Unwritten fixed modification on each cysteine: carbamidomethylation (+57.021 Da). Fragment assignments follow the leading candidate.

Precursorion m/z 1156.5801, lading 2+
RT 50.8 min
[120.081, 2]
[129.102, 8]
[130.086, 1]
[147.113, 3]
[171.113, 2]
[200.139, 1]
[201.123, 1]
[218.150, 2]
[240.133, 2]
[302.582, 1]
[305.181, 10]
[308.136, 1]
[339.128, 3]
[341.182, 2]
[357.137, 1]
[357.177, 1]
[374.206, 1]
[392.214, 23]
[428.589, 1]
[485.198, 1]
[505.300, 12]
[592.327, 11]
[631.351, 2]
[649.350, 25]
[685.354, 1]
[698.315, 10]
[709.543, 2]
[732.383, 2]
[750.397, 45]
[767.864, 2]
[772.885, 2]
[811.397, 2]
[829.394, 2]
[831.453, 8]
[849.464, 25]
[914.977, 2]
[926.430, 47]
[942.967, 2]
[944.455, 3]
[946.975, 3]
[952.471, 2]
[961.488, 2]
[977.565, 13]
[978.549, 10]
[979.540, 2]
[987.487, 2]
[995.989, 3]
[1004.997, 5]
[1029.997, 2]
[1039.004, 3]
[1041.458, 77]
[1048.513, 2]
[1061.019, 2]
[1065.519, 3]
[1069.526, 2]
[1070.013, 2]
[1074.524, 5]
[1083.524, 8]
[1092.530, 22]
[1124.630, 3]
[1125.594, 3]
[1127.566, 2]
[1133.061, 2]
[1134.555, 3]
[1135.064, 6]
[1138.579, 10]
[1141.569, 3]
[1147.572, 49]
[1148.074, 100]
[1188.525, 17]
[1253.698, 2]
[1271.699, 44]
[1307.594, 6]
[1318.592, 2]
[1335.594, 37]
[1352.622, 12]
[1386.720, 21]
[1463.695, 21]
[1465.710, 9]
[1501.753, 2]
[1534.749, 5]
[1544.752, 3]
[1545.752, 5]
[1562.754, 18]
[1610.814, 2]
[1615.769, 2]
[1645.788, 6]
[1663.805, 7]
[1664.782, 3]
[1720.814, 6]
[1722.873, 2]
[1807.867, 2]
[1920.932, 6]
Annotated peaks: 147.113 y1 +K, 218.150 y2 +A, 305.181 y3 +S, 392.214 y4 +S, 505.300 y5 +L, 592.327 y6 +S, 649.350 y7 +G, 750.397 y8 +T, 849.464 y9 +V, 977.565 y10 +K, 1124.630 y11 +F, 1271.699 y12 +F, 1386.720 y13 +D, 1501.753 y14 +D, 357.137 b4, 485.198 b5 +Q, 698.315 b7 +GR, 811.397 b8 +L, 926.430 b9 +D, 1041.458 b10 +D, 1188.525 b11 +F, 1335.594 b12 +F, 1463.695 b13 +K, 1562.754 b14 +V, 1663.805 b15 +T, 1720.814 b16 +G, 1807.867 b17 +S, 1920.932 b18 +L, 1083.524 b21++ +SSA, 129.102 y1-H2O, 130.086 y1-NH3, 200.139 y2-H2O, 201.123 y2-NH3, 374.206 y4-H2O, 732.383 y8-H2O, 831.453 y9-H2O, 1253.698 y12-H2O, 685.354 y13-NH3++, 339.128 b4-H2O, 1544.752 b14-H2O, 772.885 b14-H2O++, 1645.788 b15-H2O, 952.471 b18-NH3++, 995.989 b19-NH3++, 1039.004 b20-H2O++, 1074.524 b21-H2O++, 1307.594 a12, 1147.572 prec-H2O++, 1148.074 prec-NH3++, 120.081 imm. F, 1545.752 b14-H2O M+1
Best hit: (pyro)-QGSTQGRLDDFFKVTGSLSSAK - 0.99
Monoisotopic mass: 2311.1444 Da
Neutral mass: 2311.146 Da
Order taken from the database: Q1-T4, G6-R7

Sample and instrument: The specimen is from Homo sapiens. Enzyme: trypsin. These are HCD spectra.